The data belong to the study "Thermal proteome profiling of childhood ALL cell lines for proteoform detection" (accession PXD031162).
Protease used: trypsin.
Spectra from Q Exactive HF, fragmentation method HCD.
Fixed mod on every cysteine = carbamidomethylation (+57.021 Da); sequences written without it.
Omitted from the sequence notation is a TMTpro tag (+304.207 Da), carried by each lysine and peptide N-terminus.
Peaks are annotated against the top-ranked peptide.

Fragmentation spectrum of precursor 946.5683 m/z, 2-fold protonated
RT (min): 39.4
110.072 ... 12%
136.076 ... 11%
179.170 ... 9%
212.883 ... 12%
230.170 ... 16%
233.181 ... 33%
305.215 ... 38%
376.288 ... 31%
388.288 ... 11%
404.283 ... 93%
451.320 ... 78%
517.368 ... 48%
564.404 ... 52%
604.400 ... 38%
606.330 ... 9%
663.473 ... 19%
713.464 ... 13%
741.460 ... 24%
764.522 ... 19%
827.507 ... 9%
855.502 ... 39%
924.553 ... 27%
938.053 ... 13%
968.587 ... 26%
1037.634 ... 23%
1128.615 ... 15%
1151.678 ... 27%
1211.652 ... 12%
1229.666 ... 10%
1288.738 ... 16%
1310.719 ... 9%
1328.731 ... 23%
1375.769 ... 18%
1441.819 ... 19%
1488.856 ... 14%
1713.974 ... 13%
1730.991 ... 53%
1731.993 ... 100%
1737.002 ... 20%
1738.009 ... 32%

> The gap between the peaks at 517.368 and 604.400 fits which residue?
gap=87.032; residue=serine (S); residue mass=87.032

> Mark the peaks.
H immonium at 110.072, whole tag at 305.215, a1 at 376.288, b1 at 404.283, y1 at 451.320, b2 at 517.368, y2 at 564.404, b3 at 604.400, b8-H2O^2 at 606.330, y3 at 663.473, a4 at 713.464, b4 at 741.460, y4 at 764.522, a5 at 827.507, b5 at 855.502, y5 at 924.553, precursor-NH3^2 at 938.053, b6 at 968.587, y6 at 1037.634, b7 at 1128.615, y7 at 1151.678, b8-H2O at 1211.652, b8 at 1229.666, y8 at 1288.738, b9-H2O at 1310.719, b9 at 1328.731, y9 at 1375.769, b10 at 1441.819, y10 at 1488.856

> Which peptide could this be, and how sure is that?
VLSHNLCTVLK
Confidence: very high
Not ruled out: none

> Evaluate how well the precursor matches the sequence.
Using the theoretical m/z of 946.5678, one obtains an error of +0.5 ppm.

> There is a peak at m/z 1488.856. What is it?
m/z: 1488.856 | Ion: y10 | Description: the last 10 residues (LSHNLCTVLK), charge 1+

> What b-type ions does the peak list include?
b1, b2, b3, b4, b5, b6, b7, b8, b9 and b10.

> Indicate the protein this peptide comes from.
Switch-associated protein 70 (SWAP70, Q9UH65), residues 34 to 44.